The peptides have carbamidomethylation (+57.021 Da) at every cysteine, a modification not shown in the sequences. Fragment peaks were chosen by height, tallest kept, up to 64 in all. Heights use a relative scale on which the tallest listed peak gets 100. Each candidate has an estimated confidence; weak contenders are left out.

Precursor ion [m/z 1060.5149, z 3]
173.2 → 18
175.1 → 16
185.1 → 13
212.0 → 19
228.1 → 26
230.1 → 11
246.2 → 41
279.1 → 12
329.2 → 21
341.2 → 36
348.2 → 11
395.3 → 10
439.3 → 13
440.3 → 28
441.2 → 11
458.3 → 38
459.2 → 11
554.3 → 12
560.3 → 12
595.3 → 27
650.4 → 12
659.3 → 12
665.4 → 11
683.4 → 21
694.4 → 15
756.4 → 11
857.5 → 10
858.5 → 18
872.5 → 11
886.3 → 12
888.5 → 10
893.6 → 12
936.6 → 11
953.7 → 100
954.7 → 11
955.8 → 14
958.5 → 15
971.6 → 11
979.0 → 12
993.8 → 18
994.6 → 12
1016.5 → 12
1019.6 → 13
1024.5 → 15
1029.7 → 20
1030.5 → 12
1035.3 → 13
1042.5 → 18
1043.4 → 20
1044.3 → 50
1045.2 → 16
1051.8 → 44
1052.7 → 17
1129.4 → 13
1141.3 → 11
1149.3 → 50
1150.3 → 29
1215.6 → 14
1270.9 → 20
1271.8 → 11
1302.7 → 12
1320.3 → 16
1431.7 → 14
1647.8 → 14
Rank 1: SLPNEVNEPLPTLQSEESGEATYVHPDAR
Match probability: 0.99
Formula: C136H211N37O51 | Monoisotopic mass: 3178.5055 Da | Matched intensity: 41% | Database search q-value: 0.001 | Protein: Pteridine transporter, putative (Tb10.6k15.1350, Q38A66) | Location: 8-36 | Order taken from the database: S1-E5, N7-E8, P9-L10, P11-L13, S15-E16, G19-E20, P26-D27
Fragment ions: y(19)++ (1044.3); y(21)++ (1149.3); y(2) (246.2); y(4) (458.3); y(4)-H2O (440.3); y(5) (595.3); y(2)-H2O (228.1); y(23)++ (1270.9); y(9) (1029.7); a(2) (173.2); y(24)++ (1320.3); y(1) (175.1); y(6) (694.4); y(8) (958.5); y(11) (1215.6); y(13) (1431.7); y(15) (1647.8); y(12) (1302.7); y(9) 13C (1030.5); y(4) 13C (459.2); y(7) (857.5); b(4)-NH3 (395.3); y(16)++ (888.5)

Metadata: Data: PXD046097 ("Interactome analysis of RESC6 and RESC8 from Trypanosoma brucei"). The sample material stems from Trypanosoma brucei. The protease used was trypsin. Acquired on Orbitrap Fusion Lumos with HCD. Fragment tolerance: 0.5 m/z.